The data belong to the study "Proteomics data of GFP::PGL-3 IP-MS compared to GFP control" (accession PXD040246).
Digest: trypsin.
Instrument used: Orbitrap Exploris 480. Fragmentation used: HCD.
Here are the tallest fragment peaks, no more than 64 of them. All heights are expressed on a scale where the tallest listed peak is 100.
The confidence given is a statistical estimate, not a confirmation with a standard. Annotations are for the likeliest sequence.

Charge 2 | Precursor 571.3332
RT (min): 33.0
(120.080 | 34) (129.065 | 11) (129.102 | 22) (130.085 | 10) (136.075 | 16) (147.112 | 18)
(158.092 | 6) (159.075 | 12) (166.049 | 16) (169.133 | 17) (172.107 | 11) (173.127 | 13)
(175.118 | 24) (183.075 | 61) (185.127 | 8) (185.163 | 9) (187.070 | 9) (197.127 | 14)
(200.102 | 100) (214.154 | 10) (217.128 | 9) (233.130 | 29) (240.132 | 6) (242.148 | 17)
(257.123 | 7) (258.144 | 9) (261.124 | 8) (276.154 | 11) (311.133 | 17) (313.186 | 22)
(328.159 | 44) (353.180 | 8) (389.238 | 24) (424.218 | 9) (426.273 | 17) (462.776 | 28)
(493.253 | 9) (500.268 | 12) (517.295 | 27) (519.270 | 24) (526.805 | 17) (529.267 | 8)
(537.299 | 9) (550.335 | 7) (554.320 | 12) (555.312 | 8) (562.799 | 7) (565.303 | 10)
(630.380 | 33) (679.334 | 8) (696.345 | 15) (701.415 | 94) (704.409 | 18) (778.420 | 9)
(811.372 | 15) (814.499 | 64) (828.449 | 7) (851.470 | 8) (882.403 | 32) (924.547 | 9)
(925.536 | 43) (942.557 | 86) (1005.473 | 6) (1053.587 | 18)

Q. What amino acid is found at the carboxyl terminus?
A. Lysine, written K.

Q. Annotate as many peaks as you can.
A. 147.112 is y1 +K, 276.154 is y2 +E, 389.238 is y3 +L, 517.295 is y4 +Q, 630.380 is y5 +L, 701.415 is y6 +A, 814.499 is y7 +I, 942.557 is y8 +Q, 200.102 is b2 +AQ, 328.159 is b3 +Q, 129.102 is y1-H2O, 130.085 is y1-NH3, 258.144 is y2-H2O, 500.268 is y4-NH3, 924.547 is y8-H2O, 925.536 is y8-NH3, 462.776 is y8-H2O++, 1053.587 is y9-NH3, 526.805 is y9-H2O++, 183.075 is b2-NH3, 311.133 is b3-NH3, 424.218 is b4-NH3, 172.107 is a2, 185.127 is int IA, 214.154 is int QI-CO, 242.148 is int QI, 257.123 is int QQ, 313.186 is int QIA

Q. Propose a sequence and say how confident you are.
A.
#1 AQQIALQLEK: 0.99

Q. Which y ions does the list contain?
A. y1, y2, y3, y4, y5, y6, y7 and y8.

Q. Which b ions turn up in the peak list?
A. b2 and b3.

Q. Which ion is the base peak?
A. The identity of the m/z 200.102 peak is b2: the first 2 residues (AQ), charge 1+.

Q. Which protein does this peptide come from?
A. Eukaryotic translation initiation factor 3 subunit E (eif-3.E, O61820), residues 414 to 423.